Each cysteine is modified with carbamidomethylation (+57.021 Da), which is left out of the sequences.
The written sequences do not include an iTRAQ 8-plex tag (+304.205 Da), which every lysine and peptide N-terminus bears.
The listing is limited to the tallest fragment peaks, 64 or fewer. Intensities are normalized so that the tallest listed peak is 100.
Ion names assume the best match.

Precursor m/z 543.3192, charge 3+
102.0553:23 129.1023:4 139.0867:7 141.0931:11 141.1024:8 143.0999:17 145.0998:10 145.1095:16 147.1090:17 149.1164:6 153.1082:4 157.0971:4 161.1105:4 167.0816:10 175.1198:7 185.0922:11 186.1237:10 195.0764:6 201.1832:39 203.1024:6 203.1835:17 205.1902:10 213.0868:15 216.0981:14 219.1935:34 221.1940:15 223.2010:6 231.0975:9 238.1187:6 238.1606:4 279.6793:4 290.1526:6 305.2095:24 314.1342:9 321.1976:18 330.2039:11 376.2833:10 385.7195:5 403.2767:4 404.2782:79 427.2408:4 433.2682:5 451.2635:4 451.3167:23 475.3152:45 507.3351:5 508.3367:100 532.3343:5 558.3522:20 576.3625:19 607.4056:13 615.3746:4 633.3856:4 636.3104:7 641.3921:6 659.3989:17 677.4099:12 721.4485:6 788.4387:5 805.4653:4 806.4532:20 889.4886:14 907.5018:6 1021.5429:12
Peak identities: y1 at 451.32 | y2 at 508.34 | y3 at 607.41 | y4 at 721.45 | b1 at 404.28 | b2 at 475.32 | b3 at 576.36 | b4 at 677.41 | b5 at 806.45 | b6 at 907.50 | b7 at 1021.54 | y5-NH3 at 805.47 | b3-H2O at 558.35 | b4-H2O at 659.40 | b5-H2O at 788.44 | b6-H2O at 889.49 | a1 at 376.28 | int. VG-CO at 129.10 | int. VG at 157.10 | int. TT-H2O at 185.09 | int. TT at 203.10 | int. TE-H2O at 213.09 | int. TN at 216.10 | int. TE at 231.10 | immonium E at 102.06 | cleaved tag at 305.21
ID: VATTETNVGK (near certain)
Mods: only the fixed ones
Formula: C56[13C]14H122N18[15N]2O23
Monoisotopic mass: 1626.9402 Da
Bonds covered: 9 of 9
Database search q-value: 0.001
Protein: ATP synthase subunit beta (atpD, B0JFM7)
Residues: 2-11
Species: Microcystis aeruginosa
Precursor neutral mass: 1626.936 Da

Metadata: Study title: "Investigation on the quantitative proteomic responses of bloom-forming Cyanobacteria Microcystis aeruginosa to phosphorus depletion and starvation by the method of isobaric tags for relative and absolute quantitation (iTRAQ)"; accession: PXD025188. Sample source (organism): Microcystis aeruginosa. The study asks how phosphorus limitation changes the proteome of the bloom-forming cyanobacterium Microcystis aeruginosa FACHB-905 and its microcystin production. Cultures were grown for 7 days at 5.4, 0.054 or 0 mg/L phosphorus, and biological replicates were combined in one 8-plex iTRAQ experiment. The runs are the 15 SCX fractions of that single labelled mixture. Sample conditions: strain: FACHB-905; material: cells; medium: BG-11 with varied phosphorus; time: 7 days; mixed conditions: phosphorus 5.4 mg/L (2 replicates), 0.054 mg/L (3 replicates), 0 mg/L (3 replicates); fraction: SCX fraction 7. Protein cleavage by trypsin. Mass spectrometer: Q Exactive HF. Fragmentation method: HCD.